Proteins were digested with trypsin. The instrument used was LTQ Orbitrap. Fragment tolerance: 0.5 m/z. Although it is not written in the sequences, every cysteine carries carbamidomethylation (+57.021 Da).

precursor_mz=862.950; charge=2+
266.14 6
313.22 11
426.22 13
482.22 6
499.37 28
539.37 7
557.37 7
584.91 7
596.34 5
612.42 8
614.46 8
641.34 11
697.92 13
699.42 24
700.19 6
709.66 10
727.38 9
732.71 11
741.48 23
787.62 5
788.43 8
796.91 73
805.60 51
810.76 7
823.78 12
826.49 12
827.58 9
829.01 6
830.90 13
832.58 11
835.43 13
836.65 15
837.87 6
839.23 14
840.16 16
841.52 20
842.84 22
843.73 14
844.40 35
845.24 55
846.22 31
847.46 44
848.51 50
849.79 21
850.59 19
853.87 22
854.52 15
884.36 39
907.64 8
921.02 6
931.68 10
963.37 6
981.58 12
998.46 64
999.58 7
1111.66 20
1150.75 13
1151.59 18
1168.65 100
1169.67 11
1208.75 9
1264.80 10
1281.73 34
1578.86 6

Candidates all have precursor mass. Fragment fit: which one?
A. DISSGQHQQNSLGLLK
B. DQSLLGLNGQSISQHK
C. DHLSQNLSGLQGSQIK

B, i.e. DQSLLGLNGQSISQHK. Matches among the b and y ions: 4 for A, 19 for B and 3 for C.

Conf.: 0.99
What each peak is: 266.14: y2-H2O; 313.22: b3-H2O; 426.22: b4-H2O; 482.22: y4-NH3; 499.37: y4; 539.37: b5-H2O; 557.37: b5; 584.91: y11^2; 596.34: b6-H2O; 612.42: y5; 614.46: b6; 641.34: y12^2; 697.92: y13^2; 699.42: y6; 727.38: b7; 741.48: y14^2; 805.60: y15^2; 841.52: b8; 853.87: prec-H2O^2; 884.36: y8; 981.58: y9-NH3; 998.46: y9; 999.58: y9 13C; 1111.66: y10; 1151.59: y11-NH3; 1168.65: y11; 1169.67: y11 13C; 1208.75: b12-H2O; 1264.80: y12-NH3; 1281.73: y12; 1578.86: b15